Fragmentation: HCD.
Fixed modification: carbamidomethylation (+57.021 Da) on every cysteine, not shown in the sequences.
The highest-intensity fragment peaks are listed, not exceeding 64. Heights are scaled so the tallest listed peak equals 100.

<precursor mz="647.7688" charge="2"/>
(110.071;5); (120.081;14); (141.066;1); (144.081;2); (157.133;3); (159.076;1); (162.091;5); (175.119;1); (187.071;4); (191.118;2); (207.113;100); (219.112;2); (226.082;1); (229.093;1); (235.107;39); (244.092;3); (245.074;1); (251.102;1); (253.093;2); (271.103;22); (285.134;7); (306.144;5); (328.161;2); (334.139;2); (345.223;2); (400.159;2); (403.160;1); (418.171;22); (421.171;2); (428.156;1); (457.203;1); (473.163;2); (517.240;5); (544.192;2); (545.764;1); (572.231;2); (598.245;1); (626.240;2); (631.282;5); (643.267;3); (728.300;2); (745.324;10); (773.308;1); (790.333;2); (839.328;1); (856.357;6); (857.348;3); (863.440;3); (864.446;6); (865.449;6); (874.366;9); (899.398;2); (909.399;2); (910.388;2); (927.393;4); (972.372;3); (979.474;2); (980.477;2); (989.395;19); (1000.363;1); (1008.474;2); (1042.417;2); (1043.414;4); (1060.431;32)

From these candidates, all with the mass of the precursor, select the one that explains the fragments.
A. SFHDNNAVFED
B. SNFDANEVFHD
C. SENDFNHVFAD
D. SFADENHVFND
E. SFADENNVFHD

Selected: E, SFADENNVFHD.

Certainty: 0.99
Annotation:
immonium H: 110.071
immonium F: 120.081
int. AD-28: 159.076
int. AD: 187.071
int. FA-28: 191.118
a2: 207.113
int. FA: 219.112
int. EN-18: 226.082
int. NN: 229.093
b2: 235.107
int. EN: 244.092
y2-18: 253.093
y2: 271.103
int. FH: 285.134
b3: 306.144
int. NNV: 328.161
int. FAD: 334.139
y3-18: 400.159
b4-18: 403.160
y3: 418.171
b4: 421.171
int. ENNV: 457.203
int. DENN: 473.163
y4: 517.240
y5: 631.282
y6-17: 728.300
y6: 745.324
y7-18: 856.357
y7-17: 857.348
y7: 874.366
y8-17: 972.372
y8: 989.395
y9-18: 1042.417
y9-17: 1043.414
y9: 1060.431